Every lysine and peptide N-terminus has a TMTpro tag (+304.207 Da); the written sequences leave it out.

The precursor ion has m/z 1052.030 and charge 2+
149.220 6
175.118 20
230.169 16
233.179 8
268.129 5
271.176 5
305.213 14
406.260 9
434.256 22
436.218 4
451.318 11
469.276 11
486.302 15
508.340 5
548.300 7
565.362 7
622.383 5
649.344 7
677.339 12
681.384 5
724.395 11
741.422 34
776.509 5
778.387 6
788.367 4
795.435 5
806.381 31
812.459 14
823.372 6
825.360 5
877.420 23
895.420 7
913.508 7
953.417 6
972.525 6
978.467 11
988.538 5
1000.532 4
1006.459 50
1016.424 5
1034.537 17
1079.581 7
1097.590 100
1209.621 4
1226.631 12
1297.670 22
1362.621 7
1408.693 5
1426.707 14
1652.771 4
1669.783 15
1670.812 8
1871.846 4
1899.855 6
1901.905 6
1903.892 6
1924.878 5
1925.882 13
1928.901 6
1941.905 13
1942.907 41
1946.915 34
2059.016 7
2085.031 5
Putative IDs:
- ENEEAEPSTAPGTPTLR 99%
Share of listed intensity explained: 63%; Bond coverage: 12 of 16; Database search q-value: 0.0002; Protein match: ATP-binding cassette sub-family C member 4 (Abcc4, E9Q236); Position in protein: 634-650; Order not shown by the fragments: P11-T13, P14-L16
Identified fragments: 175.118 y1; 271.176 y2-17; 305.213 intact tag; 406.260 a1; 434.256 b1; 469.276 y4-17; 486.302 y4; 548.300 b2; 649.344 y13^2; 677.339 b3; 724.395 y7-17; 741.422 y7; 778.387 y15^2; 788.367 b4-18; 795.435 y8-17; 806.381 b4; 812.459 y8; 877.420 b5; 913.508 y9; 978.467 a6; 1000.532 y10; 1006.459 b6; 1079.581 y11-18; 1097.590 y11; 1226.631 y12; 1297.670 y13; 1362.621 b10; 1408.693 y14-18; 1426.707 y14; 1652.771 y16-17; 1669.783 y16

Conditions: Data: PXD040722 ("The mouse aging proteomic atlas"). Organism(s): Mus musculus. Sample details: strain: C57BL/6J; genotype: wild type; mixed in run: ages 6, 15, 24 and 30 months. Proteins were digested with trypsin. Instrument used: Orbitrap Fusion Lumos.